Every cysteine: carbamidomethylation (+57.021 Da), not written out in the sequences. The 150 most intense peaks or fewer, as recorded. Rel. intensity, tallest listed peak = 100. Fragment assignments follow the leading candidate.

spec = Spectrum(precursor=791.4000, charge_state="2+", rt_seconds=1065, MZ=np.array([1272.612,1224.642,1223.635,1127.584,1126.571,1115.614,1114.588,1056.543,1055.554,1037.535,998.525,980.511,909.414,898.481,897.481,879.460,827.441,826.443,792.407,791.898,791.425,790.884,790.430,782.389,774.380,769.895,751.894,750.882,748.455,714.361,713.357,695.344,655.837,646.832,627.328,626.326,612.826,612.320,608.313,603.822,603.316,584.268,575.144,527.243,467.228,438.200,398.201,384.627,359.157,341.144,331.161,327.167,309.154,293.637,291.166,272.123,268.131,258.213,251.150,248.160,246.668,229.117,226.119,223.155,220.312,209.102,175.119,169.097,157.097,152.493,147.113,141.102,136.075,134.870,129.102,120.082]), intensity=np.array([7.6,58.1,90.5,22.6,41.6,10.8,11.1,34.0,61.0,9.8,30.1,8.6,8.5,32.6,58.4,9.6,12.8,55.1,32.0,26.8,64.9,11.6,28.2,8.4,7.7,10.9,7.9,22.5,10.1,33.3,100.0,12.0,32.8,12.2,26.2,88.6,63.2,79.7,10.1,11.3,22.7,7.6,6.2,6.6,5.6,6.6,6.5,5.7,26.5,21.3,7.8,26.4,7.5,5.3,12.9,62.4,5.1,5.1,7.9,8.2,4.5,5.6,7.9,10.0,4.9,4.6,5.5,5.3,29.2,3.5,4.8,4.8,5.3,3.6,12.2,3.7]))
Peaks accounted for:
147.113	y1 +K
248.160	y2 +T
626.326	y6
713.357	y7 +S
826.443	y8 +L
897.481	y9 +A
998.525	y10 +T
1055.554	y11 +G
1223.635	y13 +PA
612.320	y13++
655.837	y14++ +S
157.097	b1 +[+43.0058]-L
272.123	b2 +D
359.157	b3 +S
527.243	b5 +PA
584.268	b6 +G
608.313	y6-H2O
695.344	y7-H2O
879.460	y9-H2O
980.511	y10-H2O
1037.535	y11-H2O
603.316	y13-H2O++
646.832	y14-H2O++
341.144	b3-H2O
438.200	b4-H2O
129.102	a1
331.161	a3
782.389	precursor-H2O++
141.102	internal-PA-CO
169.097	internal-PA
226.119	internal-PAG
327.167	internal-PAGT
398.201	internal-PAGTA
603.822	y13-H2O++ isotope
612.826	y13++ isotope
627.328	y6 isotope
714.361	y7 isotope
827.441	y8 isotope
898.481	y9 isotope
1224.642	y13 isotope
Leading candidate: [+43.0058]-LDSPAGTALSPSGHTK
How sure: 0.99
PTMs: carbamylation on the N-terminus; Theoretical neutral mass: 1580.7794 Da; Precursor mass error: +3.8 ppm; Backbone bonds with an ion: 11 of 15; Protein: Pyrroline-5-carboxylate reductase 1, mitochondrial (PYCR1, P32322); Species: Homo sapiens; Observed mass: 1580.785 Da; Residues the ladder does not order: P4-A5, P11-H14

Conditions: Sampled organism(s): Homo sapiens. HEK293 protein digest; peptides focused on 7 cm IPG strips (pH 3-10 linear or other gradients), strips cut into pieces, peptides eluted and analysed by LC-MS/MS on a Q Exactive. Conditions of this sample: run type: fraction series; strain: HEK293; material: cells; fraction: 08. Proteolysis was carried out with trypsin. Fragmented using HCD.